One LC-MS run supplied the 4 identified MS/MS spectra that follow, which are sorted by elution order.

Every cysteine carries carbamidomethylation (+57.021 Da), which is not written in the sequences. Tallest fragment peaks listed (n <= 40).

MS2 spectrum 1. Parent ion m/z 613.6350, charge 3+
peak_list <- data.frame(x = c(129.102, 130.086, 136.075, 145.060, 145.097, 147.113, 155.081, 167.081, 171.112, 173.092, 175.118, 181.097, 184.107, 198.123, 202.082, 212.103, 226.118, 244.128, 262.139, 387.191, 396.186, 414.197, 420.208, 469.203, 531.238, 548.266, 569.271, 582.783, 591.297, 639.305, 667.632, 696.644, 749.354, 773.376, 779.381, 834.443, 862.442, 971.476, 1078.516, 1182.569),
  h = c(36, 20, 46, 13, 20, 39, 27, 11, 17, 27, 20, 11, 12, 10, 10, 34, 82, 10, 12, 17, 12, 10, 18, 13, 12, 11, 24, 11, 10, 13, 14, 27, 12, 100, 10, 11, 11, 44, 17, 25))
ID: ATATSPQPNPTPQQN(+0.98)GTK 85%
Assigned peaks:
129.102 y1-H2O
130.086 y1-NH3
145.097 a2
147.113 y1
155.081 b2-H2O
173.092 b2
184.107 internal-PN-CO
212.103 internal-PN
226.118 b3-H2O
244.128 b3
387.191 y7^2
414.197 b5-H2O
420.208 y4
469.203 internal-PQQN(+0.98)
531.238 y5-NH3
548.266 y5
582.783 y11-H2O^2
639.305 b7-H2O
773.376 y7
971.476 y9
1182.569 y11

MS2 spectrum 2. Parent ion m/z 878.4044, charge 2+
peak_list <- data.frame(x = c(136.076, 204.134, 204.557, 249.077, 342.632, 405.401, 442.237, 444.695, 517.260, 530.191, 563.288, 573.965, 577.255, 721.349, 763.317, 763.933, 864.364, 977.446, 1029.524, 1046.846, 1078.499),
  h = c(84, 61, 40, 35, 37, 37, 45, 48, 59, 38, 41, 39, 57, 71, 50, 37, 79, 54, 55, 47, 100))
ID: QDGYTITLTADNSGN(+0.98)GK 85%
Assigned peaks:
136.076 imm(Y)
204.134 y2
577.255 y6
763.317 y8
864.364 y9
977.446 y10
1078.499 y11

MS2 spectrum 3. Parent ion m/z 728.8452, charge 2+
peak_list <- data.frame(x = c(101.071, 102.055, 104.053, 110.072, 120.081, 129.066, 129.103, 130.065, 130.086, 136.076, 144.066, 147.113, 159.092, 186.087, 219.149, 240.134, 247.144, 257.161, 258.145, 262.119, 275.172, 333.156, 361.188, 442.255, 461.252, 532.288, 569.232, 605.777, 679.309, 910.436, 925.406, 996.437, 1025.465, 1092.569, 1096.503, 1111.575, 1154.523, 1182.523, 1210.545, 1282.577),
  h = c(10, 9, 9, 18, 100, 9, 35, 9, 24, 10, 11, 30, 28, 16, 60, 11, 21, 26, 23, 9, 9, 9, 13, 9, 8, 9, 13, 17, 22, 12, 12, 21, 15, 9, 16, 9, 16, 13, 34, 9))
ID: VFNADVQEAWQK with a sodium ion in place of a proton (+21.982 Da) (unlocalised) 90%
Assigned peaks:
101.071 imm(Q)
120.081 imm(F)
129.103 y1-H2O
130.086 y1-NH3
147.113 y1
159.092 imm(W)
186.087 internal-NA
219.149 a2
247.144 b2
257.161 y2-H2O
258.145 y2-NH3
262.119 internal-FN
275.172 y2
333.156 internal-FNA
361.188 b3
461.252 y3
532.288 y4
605.777 y10^2
679.309 y11^2
910.436 y7
925.406 b8
996.437 b9
1025.465 y8
1096.503 y9
1154.523 a10
1182.523 b10
1210.545 y10

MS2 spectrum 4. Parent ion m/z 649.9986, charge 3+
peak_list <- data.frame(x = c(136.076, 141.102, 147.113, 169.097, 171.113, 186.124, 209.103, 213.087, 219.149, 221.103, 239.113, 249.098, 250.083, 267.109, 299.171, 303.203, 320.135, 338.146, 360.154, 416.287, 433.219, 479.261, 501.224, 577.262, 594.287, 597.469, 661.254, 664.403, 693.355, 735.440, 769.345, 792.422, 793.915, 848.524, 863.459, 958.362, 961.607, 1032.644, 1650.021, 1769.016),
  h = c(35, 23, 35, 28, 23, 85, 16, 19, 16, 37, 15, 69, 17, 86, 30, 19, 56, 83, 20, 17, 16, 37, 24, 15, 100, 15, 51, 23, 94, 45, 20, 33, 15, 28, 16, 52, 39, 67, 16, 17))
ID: IGQPAPDFSATAVVN(+0.98)GQFK 90%
Assigned peaks:
147.113 y1
171.113 b2
299.171 b3
360.154 internal-PDF
479.261 y4
577.262 y5-NH3
594.287 y5
693.355 y6
792.422 y7
863.459 y8

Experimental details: The sample analysed here came from Sparus aurata. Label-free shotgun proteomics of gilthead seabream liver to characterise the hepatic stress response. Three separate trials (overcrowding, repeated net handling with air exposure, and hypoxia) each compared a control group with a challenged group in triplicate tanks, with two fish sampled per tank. Experimental condition: material: liver; trial: overcrowding; time: 54 days. Protease for the digest: trypsin. Spectra were acquired on Q Exactive.